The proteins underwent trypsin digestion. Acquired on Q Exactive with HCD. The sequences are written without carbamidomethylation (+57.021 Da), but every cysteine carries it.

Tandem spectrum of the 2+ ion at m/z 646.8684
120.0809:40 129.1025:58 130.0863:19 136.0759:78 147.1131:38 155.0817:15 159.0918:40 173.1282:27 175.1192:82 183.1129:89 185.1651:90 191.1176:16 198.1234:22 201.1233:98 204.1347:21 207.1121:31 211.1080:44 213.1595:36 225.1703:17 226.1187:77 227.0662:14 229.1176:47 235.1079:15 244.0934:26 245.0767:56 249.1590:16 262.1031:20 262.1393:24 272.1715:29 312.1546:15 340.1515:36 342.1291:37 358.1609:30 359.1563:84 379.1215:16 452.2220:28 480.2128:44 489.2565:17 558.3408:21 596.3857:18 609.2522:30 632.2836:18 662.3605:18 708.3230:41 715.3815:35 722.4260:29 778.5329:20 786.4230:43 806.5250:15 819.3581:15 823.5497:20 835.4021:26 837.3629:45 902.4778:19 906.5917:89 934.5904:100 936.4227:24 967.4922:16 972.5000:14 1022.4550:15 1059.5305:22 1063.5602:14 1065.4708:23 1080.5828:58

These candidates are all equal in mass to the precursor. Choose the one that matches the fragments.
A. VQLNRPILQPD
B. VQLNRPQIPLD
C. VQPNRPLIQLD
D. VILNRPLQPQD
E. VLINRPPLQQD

D = VILNRPLQPQD. The b and y ion matches total 2 for A, 0 for B, 0 for C, 8 for D and 5 for E.

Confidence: 99%
Labelled peaks:
mz,ion
262.1031,y2
359.1563,y3
967.4922,y8
1080.5828,y9
213.1595,b2
596.3857,b5
806.5250,b7
934.5904,b8
244.0934,y2-H2O
245.0767,y2-NH3
342.1291,y3-NH3
1063.5602,y9-NH3
185.1651,a2
778.5329,a7
906.5917,a8